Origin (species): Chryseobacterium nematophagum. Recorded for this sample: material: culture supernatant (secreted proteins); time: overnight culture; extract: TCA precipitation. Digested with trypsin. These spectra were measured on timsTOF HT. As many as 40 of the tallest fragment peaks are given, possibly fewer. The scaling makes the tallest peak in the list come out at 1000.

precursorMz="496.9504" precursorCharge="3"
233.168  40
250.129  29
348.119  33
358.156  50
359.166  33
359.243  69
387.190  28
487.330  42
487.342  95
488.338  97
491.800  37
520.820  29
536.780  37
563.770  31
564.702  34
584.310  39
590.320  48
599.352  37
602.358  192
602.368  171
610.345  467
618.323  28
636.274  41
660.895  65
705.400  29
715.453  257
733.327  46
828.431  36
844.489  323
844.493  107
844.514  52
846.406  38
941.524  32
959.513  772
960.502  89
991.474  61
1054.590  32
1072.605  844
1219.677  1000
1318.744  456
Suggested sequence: GIVFIDEIDKIAR
Confidence: confident
PTMs: none | Elemental formula: C68H113N17O20 | Error: -3.6 ppm | Intensity explained: 75% | Bond coverage: 9 of 12 | Source protein: ATP-dependent Clp protease ATP-binding subunit ClpX (clpX, A0A3M7TB97) | Organism: Chryseobacterium nematophagum | Measured neutral mass: 1487.829 Da | Stretches of unproven order: G1-I2, I11-R13
Annotation:
233.168  40 ?
250.129  29 ?
348.119  33 ?
358.156  50 ?
359.166  33 ?
359.243  69 y3
387.190  28 ?
487.330  42 y4
487.342  95 ?
488.338  97 ?
491.800  37 ?
520.820  29 ?
536.780  37 ?
563.770  31 ?
564.702  34 ?
584.310  39 ?
590.320  48 ?
599.352  37 ?
602.358  192 y5
602.368  171 ?
610.345  467 y10++
618.323  28 ?
636.274  41 ?
660.895  65 ?
705.400  29 ?
715.453  257 y6
733.327  46 ?
828.431  36 ?
844.489  323 y7
844.493  107 ?
844.514  52 ?
846.406  38 ?
941.524  32 y8-H2O
959.513  772 y8
960.502  89 ?
991.474  61 ?
1054.590  32 y9-H2O
1072.605  844 y9
1219.677  1000 y10
1318.744  456 y11